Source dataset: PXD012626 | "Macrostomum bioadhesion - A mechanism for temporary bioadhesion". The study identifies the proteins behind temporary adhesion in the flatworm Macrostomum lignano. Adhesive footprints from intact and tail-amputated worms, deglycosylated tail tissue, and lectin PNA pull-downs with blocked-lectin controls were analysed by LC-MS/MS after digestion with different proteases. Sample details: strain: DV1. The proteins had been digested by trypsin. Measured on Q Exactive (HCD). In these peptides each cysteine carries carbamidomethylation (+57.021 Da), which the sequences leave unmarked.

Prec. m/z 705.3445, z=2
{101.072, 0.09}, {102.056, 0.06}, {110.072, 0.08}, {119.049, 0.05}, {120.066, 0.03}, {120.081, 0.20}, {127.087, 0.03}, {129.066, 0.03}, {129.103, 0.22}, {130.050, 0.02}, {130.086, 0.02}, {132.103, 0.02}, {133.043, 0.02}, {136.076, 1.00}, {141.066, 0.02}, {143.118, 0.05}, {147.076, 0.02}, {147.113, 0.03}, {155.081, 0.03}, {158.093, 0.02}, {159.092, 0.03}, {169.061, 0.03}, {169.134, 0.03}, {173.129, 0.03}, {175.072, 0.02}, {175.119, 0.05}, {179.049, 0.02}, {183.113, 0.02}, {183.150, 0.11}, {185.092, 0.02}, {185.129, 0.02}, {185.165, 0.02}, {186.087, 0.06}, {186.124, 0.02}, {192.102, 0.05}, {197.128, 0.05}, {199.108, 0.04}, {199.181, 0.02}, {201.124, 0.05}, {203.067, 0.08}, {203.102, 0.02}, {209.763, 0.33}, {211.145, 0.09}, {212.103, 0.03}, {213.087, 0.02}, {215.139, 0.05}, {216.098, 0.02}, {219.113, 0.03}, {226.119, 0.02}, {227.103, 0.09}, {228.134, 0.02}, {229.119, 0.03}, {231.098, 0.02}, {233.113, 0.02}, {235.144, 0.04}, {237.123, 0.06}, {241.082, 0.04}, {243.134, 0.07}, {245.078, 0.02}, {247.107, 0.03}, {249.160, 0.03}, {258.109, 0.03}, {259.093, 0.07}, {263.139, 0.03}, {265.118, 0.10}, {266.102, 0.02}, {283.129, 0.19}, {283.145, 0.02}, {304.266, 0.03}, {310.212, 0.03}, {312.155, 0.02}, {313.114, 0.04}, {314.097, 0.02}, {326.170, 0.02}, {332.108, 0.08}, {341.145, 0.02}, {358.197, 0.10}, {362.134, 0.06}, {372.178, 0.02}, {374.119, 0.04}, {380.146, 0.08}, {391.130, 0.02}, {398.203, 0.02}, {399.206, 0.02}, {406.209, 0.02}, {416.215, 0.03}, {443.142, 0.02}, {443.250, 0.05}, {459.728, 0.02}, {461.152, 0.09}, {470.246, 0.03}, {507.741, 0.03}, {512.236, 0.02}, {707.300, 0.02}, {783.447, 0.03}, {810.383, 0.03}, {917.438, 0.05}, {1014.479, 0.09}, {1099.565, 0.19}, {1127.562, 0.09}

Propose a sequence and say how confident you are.
1. GQAGRPNEFGIYT (0.99)

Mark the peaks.
101.072 = immonium Q, 102.056 = y1-18, 120.066 = y1, 120.081 = immonium F, 136.076 = immonium Y, 158.093 = a2, 169.061 = b2-17, 186.087 = b2, 265.118 = y2-18, 283.129 = y2, 341.145 = int(PNE), 470.246 = b5, 507.741 = b10^2, 810.383 = b8, 1014.479 = b10, 1099.565 = a11, 1127.562 = b11

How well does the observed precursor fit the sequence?
Expected m/z 705.3440; deviation +0.7 ppm.